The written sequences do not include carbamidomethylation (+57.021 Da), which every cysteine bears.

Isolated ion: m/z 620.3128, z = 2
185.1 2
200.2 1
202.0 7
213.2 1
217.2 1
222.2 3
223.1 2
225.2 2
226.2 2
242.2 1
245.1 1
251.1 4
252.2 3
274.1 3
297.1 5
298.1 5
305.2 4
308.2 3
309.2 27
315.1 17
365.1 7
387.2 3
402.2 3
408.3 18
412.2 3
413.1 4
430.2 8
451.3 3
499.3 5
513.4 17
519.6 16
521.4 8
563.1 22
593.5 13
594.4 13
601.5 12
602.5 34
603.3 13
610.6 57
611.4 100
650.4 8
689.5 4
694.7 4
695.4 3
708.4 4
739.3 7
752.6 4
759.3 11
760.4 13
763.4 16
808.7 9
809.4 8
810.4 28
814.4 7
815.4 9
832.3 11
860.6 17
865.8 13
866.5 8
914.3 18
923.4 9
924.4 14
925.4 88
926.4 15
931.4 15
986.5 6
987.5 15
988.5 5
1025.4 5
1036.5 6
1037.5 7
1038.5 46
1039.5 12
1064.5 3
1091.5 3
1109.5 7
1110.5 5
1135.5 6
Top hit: NSLDCEIVSAK(+4)
How sure: confident
Precursor mass error: -0.3 ppm
Matched intensity: 50%
Backbone bonds with an ion: 8 of 10
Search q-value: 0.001
Protein match: Adenylyl cyclase-associated protein 1 (CAP1, Q01518)
Neutral mass: 1238.611 Da
Stretches of unproven order: N1-S2, A10-K11
Matched peaks:
185.1  b2-NH3
202.0  b2
222.2  y2
297.1  b3-H2O
309.2  y3
315.1  b3
402.2  a4
408.3  y4
412.2  b4-H2O
413.1  b4-NH3
430.2  b4
521.4  y5
611.4  parent-H2O(2+)
650.4  y6
810.4  y7
814.4  b7-H2O
815.4  b7-NH3
832.3  b7
914.3  b8-NH3
925.4  y8
926.4  y8 M+1
931.4  b8
1038.5  y9
1039.5  y9 M+1

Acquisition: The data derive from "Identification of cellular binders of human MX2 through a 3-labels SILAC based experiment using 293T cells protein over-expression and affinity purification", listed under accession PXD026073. The biological source of the sample is Homo sapiens. Experimental condition: strain: 293T; material: cell lysate; extract: streptavidin affinity purification. The proteins were cleaved with trypsin. Instrument of acquisition: LTQ Orbitrap Velos. MS2 resolution: low (0.5 m/z tolerance).